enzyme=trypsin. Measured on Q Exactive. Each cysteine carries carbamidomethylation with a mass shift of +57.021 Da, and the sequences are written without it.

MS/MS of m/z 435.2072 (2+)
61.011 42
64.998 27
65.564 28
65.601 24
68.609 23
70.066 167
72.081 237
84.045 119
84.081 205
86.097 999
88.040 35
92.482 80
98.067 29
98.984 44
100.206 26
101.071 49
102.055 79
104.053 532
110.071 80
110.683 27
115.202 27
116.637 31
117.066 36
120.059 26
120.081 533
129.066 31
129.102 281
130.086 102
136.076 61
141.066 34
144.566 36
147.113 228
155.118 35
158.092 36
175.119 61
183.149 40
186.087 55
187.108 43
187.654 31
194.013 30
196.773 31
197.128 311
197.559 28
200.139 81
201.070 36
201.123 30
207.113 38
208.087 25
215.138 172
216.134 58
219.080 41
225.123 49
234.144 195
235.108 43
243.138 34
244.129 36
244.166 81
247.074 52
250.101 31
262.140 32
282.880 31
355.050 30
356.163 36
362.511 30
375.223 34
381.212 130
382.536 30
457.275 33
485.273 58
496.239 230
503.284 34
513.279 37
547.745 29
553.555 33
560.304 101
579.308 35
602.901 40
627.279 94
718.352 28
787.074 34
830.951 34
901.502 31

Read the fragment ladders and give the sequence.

The 2+ precursor at m/z 435.2072 corresponds to a neutral mass of 868.400 Da.

y series, C-terminal residue first, counted from water plus a proton (19.018):
y1 147.113: +128.095 = K
y2 234.144: +87.031 = S
y3 381.212: +147.068 = F
y4 496.239: +115.027 = D
y5 627.279: +131.040 = M
Last y ion to MH+: 242.13 = a gap consistent with E + L/I, or K + N

The steps fix [242.13 Da]MDFSK, where a mass stands for residues that they leave open.

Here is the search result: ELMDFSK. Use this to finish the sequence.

- EL: calculated 242.127, observed 242.13
Peptide mass: 868.400 Da (calculated).

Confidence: high
Peak labels: y1+ 147.113, y2+ 234.144, y3+ 381.212, y4+ 496.239, y5+ 627.279, y1-H2O+ 129.102, y1-NH3+ 130.086, y2-H2O+ 216.134, b2-H2O+ 225.123, b3-H2O+ 356.163, a1+ 102.055, a2+ 215.138, internal FS-CO 207.113, internal MD-CO 219.080, internal FS 235.108, internal MD 247.074, imm(E-H2O) 84.045, imm(K-NH3) 84.081, imm(L/I) 86.097, imm(D) 88.040, imm(M) 104.053, imm(F) 120.081